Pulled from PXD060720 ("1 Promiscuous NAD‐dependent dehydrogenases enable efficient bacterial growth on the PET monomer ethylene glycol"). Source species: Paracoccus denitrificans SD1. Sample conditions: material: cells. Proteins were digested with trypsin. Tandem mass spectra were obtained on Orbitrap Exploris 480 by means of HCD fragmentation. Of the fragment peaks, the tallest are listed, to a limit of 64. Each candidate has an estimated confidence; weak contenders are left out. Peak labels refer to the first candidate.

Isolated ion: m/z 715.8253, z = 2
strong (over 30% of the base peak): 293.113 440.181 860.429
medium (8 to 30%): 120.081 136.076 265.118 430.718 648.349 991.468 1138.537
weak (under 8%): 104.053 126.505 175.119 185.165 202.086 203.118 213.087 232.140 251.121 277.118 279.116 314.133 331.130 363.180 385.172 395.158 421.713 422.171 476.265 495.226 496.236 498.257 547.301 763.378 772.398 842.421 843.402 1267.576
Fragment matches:
ion	m/z
imm. M	104.05
imm. F	120.08
imm. Y	136.08
y1	175.12
PD internal	213.09
y2	232.14
FM-CO internal	251.12
a2	265.12
EF internal	277.12
FM internal	279.12
b2	293.11
PDT internal	314.13
y3	363.18
PDTA internal	385.17
y8-H2O^2+	421.71
b3-H2O	422.17
y8^2+	430.72
b3	440.18
y4	476.27
y9^2+	496.24
PDTAL internal	498.26
y5	547.30
y6	648.35
y7	763.38
y8-H2O	842.42
y8-NH3	843.40
y8	860.43
y9	991.47
y10	1138.54
y11	1267.58
Sequence: YEFMPDTALMGR, probability 0.99
Mods: none
Monoisotopic mass: 1429.6370 Da
Share of listed intensity explained: 96%
Backbone bonds with an ion: 11 of 11
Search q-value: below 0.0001
Neutral mass: 1429.636 Da
Residues whose order the peaks leave open: none